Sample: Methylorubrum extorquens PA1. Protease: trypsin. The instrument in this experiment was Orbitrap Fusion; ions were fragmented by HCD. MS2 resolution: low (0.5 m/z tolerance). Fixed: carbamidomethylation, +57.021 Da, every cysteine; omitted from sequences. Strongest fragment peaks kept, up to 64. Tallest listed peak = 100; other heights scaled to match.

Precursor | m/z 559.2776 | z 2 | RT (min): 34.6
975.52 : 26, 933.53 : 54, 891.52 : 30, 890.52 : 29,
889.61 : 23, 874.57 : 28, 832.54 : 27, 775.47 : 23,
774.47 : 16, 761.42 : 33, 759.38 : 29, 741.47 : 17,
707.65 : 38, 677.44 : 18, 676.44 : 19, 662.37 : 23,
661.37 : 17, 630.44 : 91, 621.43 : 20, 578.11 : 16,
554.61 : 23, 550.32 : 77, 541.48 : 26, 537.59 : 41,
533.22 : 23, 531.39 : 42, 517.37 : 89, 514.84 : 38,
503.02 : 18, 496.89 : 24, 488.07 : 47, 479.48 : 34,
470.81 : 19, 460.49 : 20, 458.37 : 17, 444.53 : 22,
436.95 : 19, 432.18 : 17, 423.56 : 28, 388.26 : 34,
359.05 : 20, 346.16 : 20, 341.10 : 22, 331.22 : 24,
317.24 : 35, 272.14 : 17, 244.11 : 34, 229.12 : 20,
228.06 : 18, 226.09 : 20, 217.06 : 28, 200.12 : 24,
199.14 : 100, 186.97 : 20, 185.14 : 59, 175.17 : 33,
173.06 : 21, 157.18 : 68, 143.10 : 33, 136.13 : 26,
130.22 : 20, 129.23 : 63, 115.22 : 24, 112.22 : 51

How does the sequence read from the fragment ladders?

The precursor ion at m/z 559.2776 carries charge 2+, so its neutral mass is 1116.541 Da.

y ladder (C-terminus first), start = water + proton (19.018):
y1 175.17: +156.15 = R
y3 317.24: +142.07 = maybe A + A
y4 388.26: +71.02 = A
y5 517.37: +129.11 = E
y6 630.44: +113.07 = L/I
y7 759.38: +128.94 = E
y8 874.57: +115.19 = D
y9 975.52: +100.95 = T
What remains between the final y ion and the whole peptide (MH+)? 142.03 = maybe A + A

b series, reading in from the N-terminus, initial value a proton (1.007):
b2 143.10: +142.09 = maybe A + A
b3 244.11: +101.01 = T
b4 359.05: +114.94 = D

Combined: {142.09}TDELEA{142.07}R. These steps give only the mass of each gap. Mass does not tell L from I, so L stands for either.

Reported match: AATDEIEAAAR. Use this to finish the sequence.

142.09: AA, 142.074 by calculation
142.07: AA, 142.074 by calculation
The whole peptide comes to 1116.541 Da, against 1116.541 measured.

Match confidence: 0.99
Fragment matches: y6 = 630.44, y5 = 517.37, precursor-H2O++ = 550.32, y1-H2O = 157.18, y3 = 317.24, y4 = 388.26, b3 = 244.11, y1 = 175.17, b2 = 143.10, y7 = 759.38, y8 = 874.57, y9 = 975.52, a4 = 331.22, a2 = 115.22, b4-H2O = 341.10, b3-H2O = 226.09, b4 = 359.05, y2-NH3 = 229.12, y7-H2O = 741.47